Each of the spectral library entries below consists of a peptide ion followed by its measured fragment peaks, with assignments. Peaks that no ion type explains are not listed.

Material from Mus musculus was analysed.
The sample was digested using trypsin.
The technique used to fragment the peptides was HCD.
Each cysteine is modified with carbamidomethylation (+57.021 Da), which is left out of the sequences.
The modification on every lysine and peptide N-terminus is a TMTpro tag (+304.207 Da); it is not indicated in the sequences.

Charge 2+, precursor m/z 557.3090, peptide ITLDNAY
136.076 37 Y immonium
158.092 7 NA-CO internal
182.081 24 y1
186.087 4 NA internal
187.144 4 TL-CO internal
197.128 3 TL-H2O internal
201.123 2 LD-CO internal
215.139 3 TL internal
229.118 8 LD internal
230.077 17 DN internal
253.118 9 y2
305.215 5 intact tag
330.166 6 TLD internal
343.161 5 LDN internal
390.304 5 a1
418.298 38 b1
444.209 2 TLDN internal
501.336 19 b2-H2O
519.346 56 b2
604.437 5 a3
614.420 7 b3-H2O
632.430 35 b3
747.457 100 b4
833.503 4 a5
843.489 3 b5-H2O
861.500 52 b5
914.522 3 b6-H2O
932.537 13 b6
Estimated probability: 0.98

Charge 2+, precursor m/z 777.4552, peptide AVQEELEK
305.214 35 intact tag
348.257 17 a1
376.251 91 b1
447.325 10 a2
451.320 100 y1
475.320 63 b2
562.351 7 y2-H2O
575.383 7 a3
580.362 53 y2
603.379 45 b3
693.447 48 y3
704.425 7 a4
732.421 51 b4
768.450 32 parent-H2O²⁺
768.942 24 parent-NH3²⁺
822.489 34 y4
833.468 7 a5
861.464 83 b5
933.520 8 y5-H2O
946.551 6 a6
951.531 45 y5
974.548 55 b6
1061.575 10 y6-H2O
1062.565 17 y6-NH3
1075.591 6 a7
1079.589 54 y6
1103.590 83 b7
1178.657 54 y7
Estimated probability: 0.99

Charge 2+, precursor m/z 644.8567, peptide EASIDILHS
201.123 2 SI internal
223.155 3 LH-CO internal
225.098 24 y2-H2O
229.118 4 ID internal
243.109 59 y2
251.150 8 LH internal
305.213 2 intact tag
316.150 2 SID internal
338.182 3 y3-H2O
356.193 8 y3
364.234 2 ILH internal
387.187 1 ASID internal
434.257 8 b1
469.277 5 y4
505.294 7 b2
574.314 2 b3-H2O
592.328 15 b3
635.851 11 parent-H2O²⁺
677.417 2 a4
687.399 3 b4-H2O
705.409 8 b4
820.436 100 b5
905.525 5 a6
933.520 61 b6
1018.605 3 a7
1046.604 62 b7
Estimated probability: 0.99